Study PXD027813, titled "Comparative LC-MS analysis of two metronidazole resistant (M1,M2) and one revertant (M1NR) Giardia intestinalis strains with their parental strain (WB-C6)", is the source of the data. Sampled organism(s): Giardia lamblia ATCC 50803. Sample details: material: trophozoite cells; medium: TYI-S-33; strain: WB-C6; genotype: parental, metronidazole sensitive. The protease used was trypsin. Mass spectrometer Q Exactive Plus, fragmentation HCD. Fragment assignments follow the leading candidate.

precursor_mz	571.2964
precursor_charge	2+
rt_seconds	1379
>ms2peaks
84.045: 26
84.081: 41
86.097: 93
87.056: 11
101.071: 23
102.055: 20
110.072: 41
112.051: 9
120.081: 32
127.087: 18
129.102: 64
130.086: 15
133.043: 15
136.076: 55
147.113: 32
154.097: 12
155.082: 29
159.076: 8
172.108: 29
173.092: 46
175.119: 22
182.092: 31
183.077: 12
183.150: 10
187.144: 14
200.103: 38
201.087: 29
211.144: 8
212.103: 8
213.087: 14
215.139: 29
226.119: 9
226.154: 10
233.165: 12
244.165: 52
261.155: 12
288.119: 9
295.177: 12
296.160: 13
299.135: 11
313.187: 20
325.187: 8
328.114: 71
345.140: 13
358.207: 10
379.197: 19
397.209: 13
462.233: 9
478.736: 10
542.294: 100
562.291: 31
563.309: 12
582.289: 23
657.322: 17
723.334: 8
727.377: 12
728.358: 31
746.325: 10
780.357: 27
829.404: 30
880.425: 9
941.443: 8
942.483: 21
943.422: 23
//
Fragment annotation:
imm Q-NH3 84.045
imm K-NH3 84.081
imm L/I 86.097
imm N 87.056
a1 101.071
y1-H2O 129.102
y1-NH3 130.086
y1 147.113
TA-H2O internal 155.082
a2 172.108
TA internal 173.092
b2-H2O 182.092
b2-NH3 183.077
LT-CO internal 187.144
b2 200.103
NP internal 212.103
DP internal 213.087
LT internal 215.139
y2-H2O 226.154
y2 244.165
TAD internal 288.119
b3-H2O 295.177
b3-NH3 296.160
PSN internal 299.135
b3 313.187
y3 358.207
b4-NH3 397.209
y5 542.294
prec-H2O^2+ 562.291
b6-H2O 582.289
y6 657.322
y7 728.358
y8 829.404
y9 942.483
Peptide: QALTADPSNPK
Confidence in the match: 99%
PTMs: none
Chemical formula: C48H80N14O18
Matched intensity: 64%
Bond coverage: 8 of 10
Observed mass: 1140.578 Da
Residues the ladder does not order: Q1-A2, P7-S8